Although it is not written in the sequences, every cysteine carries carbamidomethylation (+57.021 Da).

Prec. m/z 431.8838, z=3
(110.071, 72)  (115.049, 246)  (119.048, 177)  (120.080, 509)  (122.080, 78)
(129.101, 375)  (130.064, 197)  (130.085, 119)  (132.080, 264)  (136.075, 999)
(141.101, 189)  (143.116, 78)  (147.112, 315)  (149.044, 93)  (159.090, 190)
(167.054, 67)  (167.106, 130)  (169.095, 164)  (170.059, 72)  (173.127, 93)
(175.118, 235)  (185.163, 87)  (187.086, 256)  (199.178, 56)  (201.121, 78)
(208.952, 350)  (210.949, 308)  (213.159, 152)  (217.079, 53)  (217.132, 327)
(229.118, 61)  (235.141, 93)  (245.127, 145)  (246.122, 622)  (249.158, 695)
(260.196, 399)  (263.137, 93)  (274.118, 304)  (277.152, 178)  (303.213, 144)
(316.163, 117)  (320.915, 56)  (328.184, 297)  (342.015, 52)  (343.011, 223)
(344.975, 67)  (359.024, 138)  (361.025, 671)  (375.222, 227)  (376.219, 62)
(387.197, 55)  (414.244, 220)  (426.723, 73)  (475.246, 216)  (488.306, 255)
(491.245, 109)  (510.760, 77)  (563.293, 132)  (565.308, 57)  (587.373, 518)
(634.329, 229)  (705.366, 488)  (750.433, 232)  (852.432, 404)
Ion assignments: 175.118 = y(1) +R, 303.213 = y(2) +K, 563.293 = y(4) +ME, 634.329 = y(5) +A, 705.366 = y(6) +A, 852.432 = y(7) +F, 426.723 = y(7)^2, 475.246 = y(8)^2 +P, 510.760 = y(9)^2 +A, 274.118 = b(2) +SW, 414.244 = y(3)-18, 246.122 = a(2), 316.163 = internal APF, 120.080 = immonium F, 159.090 = immonium W
Call: SWAPFAAMEKR
Probability: 0.99
Modified residues: none
Chemical formula: C59H88N16O15S
Mass error: -3.1 ppm
Backbone bonds with an ion: 8 of 10
Measured neutral mass: 1292.630 Da
Order not shown by the fragments: S1-W2, M8-E9

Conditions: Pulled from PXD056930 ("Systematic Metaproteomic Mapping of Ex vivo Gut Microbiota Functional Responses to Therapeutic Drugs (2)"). The peptides come from proteins digested with trypsin. The fragmentation method was HCD, and the measurements were made on Orbitrap Exploris 480.